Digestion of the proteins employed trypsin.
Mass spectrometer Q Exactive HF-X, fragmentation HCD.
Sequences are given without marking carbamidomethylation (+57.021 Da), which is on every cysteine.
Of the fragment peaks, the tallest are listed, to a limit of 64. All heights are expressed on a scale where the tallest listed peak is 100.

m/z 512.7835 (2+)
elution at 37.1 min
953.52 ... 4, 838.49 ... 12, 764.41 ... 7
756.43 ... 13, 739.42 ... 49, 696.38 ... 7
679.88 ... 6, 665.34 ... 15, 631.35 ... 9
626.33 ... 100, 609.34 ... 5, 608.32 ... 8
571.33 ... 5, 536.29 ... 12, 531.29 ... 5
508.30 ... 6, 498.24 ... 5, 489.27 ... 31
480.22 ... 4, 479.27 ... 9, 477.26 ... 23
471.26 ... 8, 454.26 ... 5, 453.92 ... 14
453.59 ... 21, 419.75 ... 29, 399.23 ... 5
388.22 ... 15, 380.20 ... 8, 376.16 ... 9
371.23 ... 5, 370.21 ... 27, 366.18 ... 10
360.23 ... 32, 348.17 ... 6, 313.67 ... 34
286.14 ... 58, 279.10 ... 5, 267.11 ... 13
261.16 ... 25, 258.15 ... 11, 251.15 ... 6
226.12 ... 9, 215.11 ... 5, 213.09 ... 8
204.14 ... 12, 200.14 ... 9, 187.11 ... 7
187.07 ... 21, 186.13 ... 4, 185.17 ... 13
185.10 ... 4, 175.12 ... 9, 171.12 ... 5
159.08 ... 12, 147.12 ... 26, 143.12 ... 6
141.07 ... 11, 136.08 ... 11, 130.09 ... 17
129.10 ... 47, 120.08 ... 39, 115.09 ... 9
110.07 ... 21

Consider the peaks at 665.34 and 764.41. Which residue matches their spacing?
The observed gap, 99.07, agrees with the residue mass of valine (V), 99.07.

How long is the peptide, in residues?
10 amino acid residues.

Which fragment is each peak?
147.12 y1 +K | 204.14 y2 +G | 261.16 y3 +G | 360.23 y4 +V | 489.27 y5 +E | 626.33 y6 +H | 313.67 y6 2+ | 739.42 y7 +I | 370.21 y7 2+ | 838.49 y8 +V | 419.75 y8 2+ | 953.52 y9 +D | 477.26 y9 2+ | 187.07 b2 +AD | 286.14 b3 +V | 399.23 b4 +I | 536.29 b5 +H | 665.34 b6 +E | 764.41 b7 +V | 129.10 y1-H2O | 130.09 y1-NH3 | 186.13 y2-H2O | 187.11 y2-NH3 | 471.26 y5-H2O | 608.32 y6-H2O | 159.08 a2 | 258.15 a3 | 508.30 a5 | 215.11 DV internal | 251.15 IH internal | 267.11 HE internal | 348.17 HEV-H2O internal | 366.18 HEV internal | 380.20 IHE internal | 479.27 VIHE internal | 110.07 immonium H

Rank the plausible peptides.
ADVIHEVGGK
How sure: 99%

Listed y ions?
y1, y2, y3, y4, y5, y6, y7, y8 and y9.

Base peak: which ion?
The ion y6 gives the peak at m/z 626.33; it corresponds to the last 6 residues (HEVGGK), charge 1+.

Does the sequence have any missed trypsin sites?
No missed sites.

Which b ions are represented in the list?
b2, b3, b4, b5, b6 and b7.